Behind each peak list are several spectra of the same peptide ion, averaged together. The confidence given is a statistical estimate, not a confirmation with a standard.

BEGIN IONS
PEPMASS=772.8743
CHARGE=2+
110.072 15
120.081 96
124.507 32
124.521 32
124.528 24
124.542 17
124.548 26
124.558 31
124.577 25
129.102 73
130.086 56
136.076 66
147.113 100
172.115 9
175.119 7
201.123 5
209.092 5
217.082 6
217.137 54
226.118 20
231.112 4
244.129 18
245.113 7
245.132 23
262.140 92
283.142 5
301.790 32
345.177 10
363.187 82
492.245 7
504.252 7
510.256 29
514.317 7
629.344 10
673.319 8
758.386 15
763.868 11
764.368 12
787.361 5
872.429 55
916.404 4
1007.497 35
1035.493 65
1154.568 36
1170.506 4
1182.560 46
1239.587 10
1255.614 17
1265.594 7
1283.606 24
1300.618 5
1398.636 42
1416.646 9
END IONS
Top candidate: MIIRDENYFTDK
Probability correct: 0.99
Molecular formula: C68H105N17O22S
Calculated mass: 1543.7341 Da
Matched intensity: 78%
Protein: Tellurite methyltransferase (tehB, P25397)
Protein positions: 1-12
Stretches of unproven order: M1-I2, I3-R4
Fragment ions: 147.113 is y1 | 262.140 is y2 | 363.187 is y3 | 510.256 is y4 | 673.319 is y5 | 787.361 is y6 | 916.404 is y7 | 1300.618 is y10 | 245.132 is b2 | 514.317 is b4 | 629.344 is b5 | 758.386 is b6 | 872.429 is b7 | 1035.493 is b8 | 1182.560 is b9 | 1283.606 is b10 | 1398.636 is b11 | 129.102 is y1-H2O | 130.086 is y1-NH3 | 244.129 is y2-H2O | 245.113 is y2-NH3 | 345.177 is y3-H2O | 492.245 is y4-H2O | 1170.506 is y9-NH3 | 1265.594 is b10-H2O | 217.137 is a2 | 1007.497 is a8 | 1154.568 is a9 | 1255.614 is a10 | 763.868 is p-H2O^2+ | 764.368 is p-NH3^2+ | 217.082 is internal TD | 120.081 is immonium F | 136.076 is immonium Y

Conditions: Derived from Escherichia coli. MS2 fragmentation method: HCD.